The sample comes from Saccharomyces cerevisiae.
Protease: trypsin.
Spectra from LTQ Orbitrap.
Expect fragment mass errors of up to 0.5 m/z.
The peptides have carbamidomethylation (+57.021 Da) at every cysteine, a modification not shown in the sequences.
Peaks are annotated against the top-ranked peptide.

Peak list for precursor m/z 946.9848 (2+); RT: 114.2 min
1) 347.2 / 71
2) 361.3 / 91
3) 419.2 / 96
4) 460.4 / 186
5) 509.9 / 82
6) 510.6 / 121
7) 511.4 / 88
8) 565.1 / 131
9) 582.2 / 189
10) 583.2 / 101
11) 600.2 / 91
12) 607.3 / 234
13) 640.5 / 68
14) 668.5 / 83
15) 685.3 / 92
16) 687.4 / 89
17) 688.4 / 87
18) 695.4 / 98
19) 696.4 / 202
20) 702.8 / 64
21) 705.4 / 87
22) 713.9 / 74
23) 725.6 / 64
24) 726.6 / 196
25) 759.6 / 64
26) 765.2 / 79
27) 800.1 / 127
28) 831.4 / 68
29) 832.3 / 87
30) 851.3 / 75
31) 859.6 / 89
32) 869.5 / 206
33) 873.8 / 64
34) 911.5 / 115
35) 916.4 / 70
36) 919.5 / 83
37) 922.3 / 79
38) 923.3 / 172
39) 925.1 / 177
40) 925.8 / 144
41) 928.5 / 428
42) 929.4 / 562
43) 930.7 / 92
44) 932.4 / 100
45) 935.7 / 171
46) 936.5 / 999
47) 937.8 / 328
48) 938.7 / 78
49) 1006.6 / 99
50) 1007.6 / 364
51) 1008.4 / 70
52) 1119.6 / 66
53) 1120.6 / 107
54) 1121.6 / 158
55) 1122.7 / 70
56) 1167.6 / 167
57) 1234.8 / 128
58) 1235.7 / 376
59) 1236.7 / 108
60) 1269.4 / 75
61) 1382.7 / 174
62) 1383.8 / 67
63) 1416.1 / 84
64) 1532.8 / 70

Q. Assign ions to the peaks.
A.
ion	m/z
y8	936.5
y9 +A	1007.6
y10 +N	1121.6
y11 +N	1235.7
y12 +F	1382.7
b10	1167.6
y8-NH3	919.5
b3-NH3	347.2
a8	929.4
y10 M+1	1122.7
y11 M+1	1236.7
y12 M+1	1383.8

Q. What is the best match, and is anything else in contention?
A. FSEFFNNAPILFVEGR[Label:13C(6)]
Confidence: very high